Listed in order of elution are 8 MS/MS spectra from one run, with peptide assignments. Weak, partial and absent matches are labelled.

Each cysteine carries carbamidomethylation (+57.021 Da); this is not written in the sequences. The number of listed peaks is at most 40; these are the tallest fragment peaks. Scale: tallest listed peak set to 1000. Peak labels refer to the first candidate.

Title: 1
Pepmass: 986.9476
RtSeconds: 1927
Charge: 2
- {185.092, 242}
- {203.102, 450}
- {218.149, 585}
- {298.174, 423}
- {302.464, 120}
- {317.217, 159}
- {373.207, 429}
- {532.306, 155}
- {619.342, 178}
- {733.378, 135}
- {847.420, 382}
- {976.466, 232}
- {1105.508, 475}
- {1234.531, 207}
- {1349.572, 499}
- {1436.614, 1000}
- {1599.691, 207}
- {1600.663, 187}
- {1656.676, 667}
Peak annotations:
1436.614 y13
1656.676 y15
218.149 y2
1349.572 y12
1105.508 y10
203.102 b2
373.207 b4
298.174 b3-H2O
847.420 y8
185.092 b2-H2O
976.466 y9
1234.531 y11
1599.691 y14
619.342 y6
317.217 y3
532.306 y5
733.378 y7
Best match: TTIGYSDEEENNSSQVAK isolated at M+1, probability 99%
Molecular formula: C80H126N22O36
Explained intensity: 95%

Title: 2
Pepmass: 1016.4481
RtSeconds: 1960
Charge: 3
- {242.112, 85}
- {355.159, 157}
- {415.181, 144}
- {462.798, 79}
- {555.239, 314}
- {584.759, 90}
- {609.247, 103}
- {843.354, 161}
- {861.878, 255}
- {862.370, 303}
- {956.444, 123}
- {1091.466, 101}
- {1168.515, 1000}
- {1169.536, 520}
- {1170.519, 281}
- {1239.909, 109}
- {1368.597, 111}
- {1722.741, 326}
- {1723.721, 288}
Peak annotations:
1168.515 y10
1722.741 y15
555.239 PEQAE internal
861.878 y15++
843.354 y7
355.159 PEQ internal
415.181 b4-H2O
956.444 y8
1368.597 y12
1091.466 y20++
584.759 y10++
Best match: TTTETETTTASAEPEQAEPDISDNNEHK isolated at M+1, probability 60%; alternatively something else, probability 40%

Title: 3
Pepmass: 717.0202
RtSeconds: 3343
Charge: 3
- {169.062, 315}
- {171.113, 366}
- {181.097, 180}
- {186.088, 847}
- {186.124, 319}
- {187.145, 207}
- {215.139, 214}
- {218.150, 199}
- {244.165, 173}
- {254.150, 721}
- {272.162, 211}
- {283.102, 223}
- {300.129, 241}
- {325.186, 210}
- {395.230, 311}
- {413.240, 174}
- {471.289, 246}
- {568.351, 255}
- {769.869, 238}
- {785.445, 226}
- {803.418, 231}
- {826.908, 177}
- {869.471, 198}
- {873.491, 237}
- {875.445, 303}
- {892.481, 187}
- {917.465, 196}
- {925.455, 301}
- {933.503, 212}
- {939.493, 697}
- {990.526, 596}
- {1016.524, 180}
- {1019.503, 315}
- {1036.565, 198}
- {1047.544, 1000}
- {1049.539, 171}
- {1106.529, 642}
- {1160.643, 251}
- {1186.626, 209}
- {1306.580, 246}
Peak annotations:
186.088 b2
1106.529 y11
169.062 b2-NH3
1019.503 y10
925.455 y17++
1306.580 y12-H2O
300.129 b3
769.869 y14++
803.418 y8
283.102 b3-NH3
272.162 y3-NH3
218.150 y2
413.240 PTLT internal
Best match: ANNPTLTIW[+31.9898]SSEGDKVDAAK, probability 40%; alternatively something else, probability 60%

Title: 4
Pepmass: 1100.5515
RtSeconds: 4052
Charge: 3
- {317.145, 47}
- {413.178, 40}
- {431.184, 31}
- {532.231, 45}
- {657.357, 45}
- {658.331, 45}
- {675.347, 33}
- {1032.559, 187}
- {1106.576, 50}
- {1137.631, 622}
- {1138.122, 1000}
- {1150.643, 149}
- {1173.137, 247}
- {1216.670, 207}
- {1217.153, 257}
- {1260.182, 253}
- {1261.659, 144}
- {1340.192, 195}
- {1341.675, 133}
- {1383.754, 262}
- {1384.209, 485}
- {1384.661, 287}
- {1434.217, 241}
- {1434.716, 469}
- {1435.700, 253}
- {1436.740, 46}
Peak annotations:
1137.631 y21++
1434.716 y27++ isotope
1260.182 y24++
1173.137 y22++
1434.217 y27++
1216.670 y23++
1340.192 y25++
1032.559 y19++
317.145 TSQ internal
532.231 b5
413.178 b4-H2O
431.184 b4
Best match: NTSQTSCSSAPLPSTSLSAVQCLNPAPIRPR isolated at M+2, probability 90%
Molecular formula: C136H229N43O48S2
Explained intensity: 45%
Protein: Uncharacterized protein (A0A7M7HH13)
Protein's organism: Nasonia vitripennis

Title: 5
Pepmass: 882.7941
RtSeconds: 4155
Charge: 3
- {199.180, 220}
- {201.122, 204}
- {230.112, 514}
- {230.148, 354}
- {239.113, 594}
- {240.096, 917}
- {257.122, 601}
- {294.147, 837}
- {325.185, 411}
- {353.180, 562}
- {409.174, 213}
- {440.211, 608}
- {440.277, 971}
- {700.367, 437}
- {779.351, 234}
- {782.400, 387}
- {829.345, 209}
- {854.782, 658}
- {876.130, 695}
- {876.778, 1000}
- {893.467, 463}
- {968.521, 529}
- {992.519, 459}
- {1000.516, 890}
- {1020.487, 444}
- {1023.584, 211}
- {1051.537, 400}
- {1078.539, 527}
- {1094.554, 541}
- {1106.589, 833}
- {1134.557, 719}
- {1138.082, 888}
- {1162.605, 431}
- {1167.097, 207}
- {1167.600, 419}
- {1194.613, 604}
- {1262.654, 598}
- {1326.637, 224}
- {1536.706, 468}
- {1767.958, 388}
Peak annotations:
240.096 b2-NH3
1000.516 y17++
1138.082 y20++
294.147 y2
1134.557 y9
876.130 precursor-H2O+++
440.211 b4-NH3
1194.613 y21++
257.122 b2
239.113 b2-H2O
353.180 b3-NH3
1094.554 y19++
968.521 y17-CH4SO++
1020.487 y8
1167.600 b21-NH3++
230.148 y2-CH4SO
779.351 y6
409.174 y3
1167.097 b21-H2O++
201.122 IS internal
Best match: QQISSTPATRLDVINLQEQLDM[+15.9949]K isolated at M+2, probability 90%
Molecular formula: C111H190N32O40S
Explained intensity: 53%

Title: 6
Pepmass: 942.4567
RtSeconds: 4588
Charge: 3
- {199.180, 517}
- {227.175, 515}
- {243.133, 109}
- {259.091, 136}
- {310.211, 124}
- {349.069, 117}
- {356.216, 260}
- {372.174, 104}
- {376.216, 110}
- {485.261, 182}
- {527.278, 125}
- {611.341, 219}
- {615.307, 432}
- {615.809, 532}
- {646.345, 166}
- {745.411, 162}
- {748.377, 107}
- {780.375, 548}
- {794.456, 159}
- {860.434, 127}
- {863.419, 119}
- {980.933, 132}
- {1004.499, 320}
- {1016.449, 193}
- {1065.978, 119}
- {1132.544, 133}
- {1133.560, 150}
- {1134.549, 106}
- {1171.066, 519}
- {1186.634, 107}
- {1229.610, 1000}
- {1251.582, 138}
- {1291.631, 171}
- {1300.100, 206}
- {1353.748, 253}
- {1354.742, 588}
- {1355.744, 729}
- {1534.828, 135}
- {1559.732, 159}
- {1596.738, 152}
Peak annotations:
1229.610 y13
615.809 y13++ isotope
1171.066 y23++
199.180 a2
227.175 b2
615.307 y13++
1004.499 y10
356.216 b3
1300.100 y25++
1016.449 y20++
485.261 b4
646.345 y6
745.411 y7
794.456 b7
1596.738 b14
259.091 EE internal
1132.544 y12
980.933 y19++
860.434 y8
310.211 PLV internal
1065.978 y21++
376.216 y3
243.133 LE internal
372.174 LEE internal
Best match: LLEEPLVAGYCVTEPGAGSDVNGVQTK plus a sodium ion in place of a proton (+21.982 Da), site not determined, probability 90%
Protein: Medium-chain specific acyl-CoA dehydrogenase, mitochondrial (100114108, A0A7M7QWU1)
Protein's organism: Nasonia vitripennis

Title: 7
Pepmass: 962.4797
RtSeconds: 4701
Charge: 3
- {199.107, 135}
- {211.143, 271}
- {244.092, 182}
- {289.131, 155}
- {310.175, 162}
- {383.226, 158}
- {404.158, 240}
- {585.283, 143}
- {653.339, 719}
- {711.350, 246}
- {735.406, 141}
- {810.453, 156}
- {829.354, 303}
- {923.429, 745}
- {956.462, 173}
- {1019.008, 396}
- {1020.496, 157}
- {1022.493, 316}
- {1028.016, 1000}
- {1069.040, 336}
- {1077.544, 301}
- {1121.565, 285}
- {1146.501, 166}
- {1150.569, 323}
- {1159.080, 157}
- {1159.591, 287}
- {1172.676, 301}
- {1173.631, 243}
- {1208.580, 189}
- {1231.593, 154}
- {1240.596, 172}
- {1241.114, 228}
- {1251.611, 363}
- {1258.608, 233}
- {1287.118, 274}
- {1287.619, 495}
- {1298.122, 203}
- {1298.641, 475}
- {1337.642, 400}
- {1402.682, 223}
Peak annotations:
923.429 y7
1287.619 b12-H2O
1337.642 y23++
1251.611 y21++
1069.040 y18++
1150.569 y19++
1022.493 y8
1121.565 y9
1287.118 y22++
211.143 b2
711.350 y5
1258.608 y10
244.092 DQ internal
956.462 precursor-NH3+++
1240.596 y10-H2O
310.175 y2
383.226 b4
1231.593 b22++
585.283 b6
199.107 PT internal
Best match: LPTASDYSLELDLAHHVVPDQCLYK isolated at M+1, probability 99%
Molecular formula: C129H198N32O41S
Explained intensity: 48%
Protein: Suppressor of G2 allele of SKP1 (100113998, A0A7M7HAG6)
Protein's organism: Nasonia vitripennis

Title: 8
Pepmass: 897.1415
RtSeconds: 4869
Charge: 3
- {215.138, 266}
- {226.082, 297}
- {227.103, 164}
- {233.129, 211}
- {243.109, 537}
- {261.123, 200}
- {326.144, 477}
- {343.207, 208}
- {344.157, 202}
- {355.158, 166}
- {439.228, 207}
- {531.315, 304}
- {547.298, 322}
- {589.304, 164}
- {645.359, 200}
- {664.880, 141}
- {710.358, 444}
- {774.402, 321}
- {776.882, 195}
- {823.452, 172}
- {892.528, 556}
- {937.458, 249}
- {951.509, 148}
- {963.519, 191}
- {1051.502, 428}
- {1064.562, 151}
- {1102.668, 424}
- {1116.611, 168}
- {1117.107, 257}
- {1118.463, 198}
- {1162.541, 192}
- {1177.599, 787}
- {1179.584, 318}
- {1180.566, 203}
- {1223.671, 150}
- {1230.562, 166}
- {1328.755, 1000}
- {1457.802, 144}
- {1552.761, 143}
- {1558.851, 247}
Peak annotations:
1328.755 y12
892.528 y8
243.109 b2
326.144 b3-H2O
1102.668 y10
226.082 b2-NH3
215.138 TI internal
1117.107 y21++ isotope
1558.851 y14
439.228 b4-H2O
344.157 b3
963.519 y18-NH3++
1116.611 y21++
227.103 EP internal
1223.671 y23++
1457.802 y13
664.880 y12++
Best match: NQTIFAAGLDVTEPEPLPVGHELLK isolated at M+1, probability 90%
Molecular formula: C122H194N30O38
Explained intensity: 48%

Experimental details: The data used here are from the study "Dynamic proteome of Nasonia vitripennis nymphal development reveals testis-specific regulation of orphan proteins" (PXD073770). Sample source (organism): Nasonia vitripennis. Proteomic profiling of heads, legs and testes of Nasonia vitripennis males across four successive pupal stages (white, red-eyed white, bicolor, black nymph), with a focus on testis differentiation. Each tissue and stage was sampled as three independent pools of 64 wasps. Digestion: trypsin. The mass spectrometer was Q Exactive HF.